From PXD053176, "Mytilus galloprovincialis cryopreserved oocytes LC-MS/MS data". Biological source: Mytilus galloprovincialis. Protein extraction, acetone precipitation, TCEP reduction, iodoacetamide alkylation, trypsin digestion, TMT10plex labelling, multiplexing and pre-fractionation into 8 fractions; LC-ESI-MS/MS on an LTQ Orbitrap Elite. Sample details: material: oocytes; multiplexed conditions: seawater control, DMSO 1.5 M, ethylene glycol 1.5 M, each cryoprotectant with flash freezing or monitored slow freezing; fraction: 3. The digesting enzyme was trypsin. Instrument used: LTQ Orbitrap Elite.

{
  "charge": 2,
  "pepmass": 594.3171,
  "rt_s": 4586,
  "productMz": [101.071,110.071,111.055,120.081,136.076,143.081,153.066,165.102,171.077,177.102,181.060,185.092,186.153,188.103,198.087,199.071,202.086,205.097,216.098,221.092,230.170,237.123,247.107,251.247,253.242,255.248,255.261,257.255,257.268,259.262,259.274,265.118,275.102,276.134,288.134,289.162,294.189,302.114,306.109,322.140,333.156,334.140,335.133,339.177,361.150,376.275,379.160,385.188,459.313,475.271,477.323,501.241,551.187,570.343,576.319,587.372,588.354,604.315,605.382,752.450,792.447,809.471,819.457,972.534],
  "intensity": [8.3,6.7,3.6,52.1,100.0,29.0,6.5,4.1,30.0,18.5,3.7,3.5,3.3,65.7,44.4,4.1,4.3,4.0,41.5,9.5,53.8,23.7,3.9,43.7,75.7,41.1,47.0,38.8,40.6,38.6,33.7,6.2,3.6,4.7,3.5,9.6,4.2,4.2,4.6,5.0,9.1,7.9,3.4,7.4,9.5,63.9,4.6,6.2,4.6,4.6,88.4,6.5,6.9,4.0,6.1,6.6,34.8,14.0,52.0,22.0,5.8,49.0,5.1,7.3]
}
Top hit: NTYGFQTK[TMT6plex]
Posterior probability: 0.99
Modified residues: a TMT 6/10/11-plex tag on K8
Elemental formula: C51[13C]4H83N12[15N]O16
Monoisotopic mass: 1186.6185 Da
Share of listed intensity explained: 59%
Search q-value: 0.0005
Measured neutral mass: 1186.620 Da
Residues whose order the peaks leave open: N1-T2
Annotated peaks:
- immonium Y, 136.076
- y2+, 477.323
- a2+, 188.103
- y1+, 376.275
- cleaved tag, 230.170
- immonium F, 120.081
- y3+, 605.382
- y5+, 809.471
- b2-H2O+, 198.087
- b2+, 216.098
- y3-NH3+, 588.354
- internal-TY-CO, 237.123
- y4+, 752.450
- internal-GF-CO, 177.102
- b3-H2O+, 361.150
- internal-YG, 221.092
- internal-GFQ, 333.156
- immonium Q, 101.071
- y6+, 972.534
- y3-H2O+, 587.372
- internal-TY, 265.118
- y5-NH3+, 792.447
- internal-TYG, 322.140
- internal-FQ, 276.134
- b3+, 379.160
- y2-H2O+, 459.313
- b2-NH3+, 199.071
- internal-GF, 205.097
- internal-TY-H2O, 247.107